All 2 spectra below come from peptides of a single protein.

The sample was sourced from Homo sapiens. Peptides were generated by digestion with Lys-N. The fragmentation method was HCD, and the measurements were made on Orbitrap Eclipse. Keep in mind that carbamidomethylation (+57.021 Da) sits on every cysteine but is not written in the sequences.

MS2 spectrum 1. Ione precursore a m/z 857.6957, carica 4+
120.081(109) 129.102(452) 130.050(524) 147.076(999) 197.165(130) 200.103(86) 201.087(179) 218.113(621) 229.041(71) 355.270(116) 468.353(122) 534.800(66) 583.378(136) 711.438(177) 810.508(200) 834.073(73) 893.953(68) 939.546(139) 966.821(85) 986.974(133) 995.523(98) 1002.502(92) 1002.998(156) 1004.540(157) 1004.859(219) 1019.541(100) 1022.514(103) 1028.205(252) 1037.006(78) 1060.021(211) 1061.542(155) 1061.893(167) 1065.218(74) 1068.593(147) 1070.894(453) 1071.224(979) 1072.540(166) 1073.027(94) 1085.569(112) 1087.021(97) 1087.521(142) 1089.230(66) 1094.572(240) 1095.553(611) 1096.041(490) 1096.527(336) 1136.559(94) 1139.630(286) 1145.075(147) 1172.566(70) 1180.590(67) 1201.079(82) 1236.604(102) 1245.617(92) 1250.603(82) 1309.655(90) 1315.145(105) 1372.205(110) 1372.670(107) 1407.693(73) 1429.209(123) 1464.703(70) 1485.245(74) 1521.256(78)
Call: KILLDQVEEAVADFDECIRLRPESALAQAQ (confident)
Assigned peaks: {"y1": 147.08, "b28+++ iso1": 1071.22, "y2": 218.11, "y19++": 1095.55, "y1-NH3": 130.05, "b28+++": 1070.89, "b10": 1139.63, "b27+++": 1028.21, "b29+++": 1094.57, "y18++": 1060.02, "b7": 810.51, "y2-NH3": 201.09, "b6": 711.44, "b26+++": 1004.54, "y17++ iso1": 1003.00, "b9": 1068.59, "y20++": 1145.08, "y19-NH3++ iso1": 1087.52, "b8": 939.55, "b5": 583.38, "b4": 468.35, "b3": 355.27, "F immonium": 120.08, "y22-NH3++": 1236.60, "y19-NH3++": 1087.02, "y20-NH3++": 1136.56, "y17++": 1002.50, "y23++": 1309.66, "y2-H2O": 200.10, "b25+++": 966.82, "y21++": 1180.59, "b9++": 534.80}

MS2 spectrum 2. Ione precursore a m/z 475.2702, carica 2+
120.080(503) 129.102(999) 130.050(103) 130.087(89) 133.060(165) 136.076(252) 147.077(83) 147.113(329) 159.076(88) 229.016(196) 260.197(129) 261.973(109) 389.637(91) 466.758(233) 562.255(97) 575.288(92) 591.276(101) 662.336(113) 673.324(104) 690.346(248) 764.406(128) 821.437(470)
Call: KGFEEVIK (confident)
Assigned peaks: {"y1-H2O": 129.10, "F immonium": 120.08, "y7": 821.44, "y1": 147.11, "b6": 690.35, "prec-NH3++": 466.76, "y2": 260.20, "b6-NH3": 673.32, "b5": 591.28, "y1-NH3": 130.09}

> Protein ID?
Mitochondrial import receptor subunit TOM70 (TOMM70, O94826).

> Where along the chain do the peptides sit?
KILLDQVEEAVADFDECIRLRPESALAQAQ (411-440), KGFEEVIK (463-470).

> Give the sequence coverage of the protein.
6% of the protein: 38 of 608 residues.